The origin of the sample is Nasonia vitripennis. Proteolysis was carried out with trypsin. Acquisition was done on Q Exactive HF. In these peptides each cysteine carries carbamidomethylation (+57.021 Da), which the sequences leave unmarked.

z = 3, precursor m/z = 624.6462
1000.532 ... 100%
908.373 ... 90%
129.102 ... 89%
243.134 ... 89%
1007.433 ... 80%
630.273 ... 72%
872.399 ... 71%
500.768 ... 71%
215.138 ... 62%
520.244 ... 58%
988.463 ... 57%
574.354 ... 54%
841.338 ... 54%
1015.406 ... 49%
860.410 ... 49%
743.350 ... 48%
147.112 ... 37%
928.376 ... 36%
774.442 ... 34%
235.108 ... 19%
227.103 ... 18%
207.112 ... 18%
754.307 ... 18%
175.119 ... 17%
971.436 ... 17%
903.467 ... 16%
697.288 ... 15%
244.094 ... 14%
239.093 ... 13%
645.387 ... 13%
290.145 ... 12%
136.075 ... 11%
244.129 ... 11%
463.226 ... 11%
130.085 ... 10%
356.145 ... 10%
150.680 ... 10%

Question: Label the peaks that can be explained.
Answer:
147.112	y1
574.354	y5
645.387	y6
774.442	y7
903.467	y8
1000.532	y9
500.768	y9(2+)
244.129	b2
630.273	b5
743.350	b6
872.399	b7
129.102	y1-H2O
130.085	y1-NH3
227.103	b2-NH3
356.145	b3-NH3

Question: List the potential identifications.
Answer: KDEQEIEPEEAPTTKK, 99%

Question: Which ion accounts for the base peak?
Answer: Peak at m/z 1000.532, assigned y9: the last 9 residues (PEEAPTTKK), charge 1+.

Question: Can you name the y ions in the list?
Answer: y1, y5, y6, y7, y8 and y9.

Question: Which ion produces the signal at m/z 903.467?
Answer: That's y8 at m/z 903.467, in other words the last 8 residues (EEAPTTKK), charge 1+.

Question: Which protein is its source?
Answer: Protein DIS3 homolog (100114254, A0A7M7G3Q8), residues 961 to 976.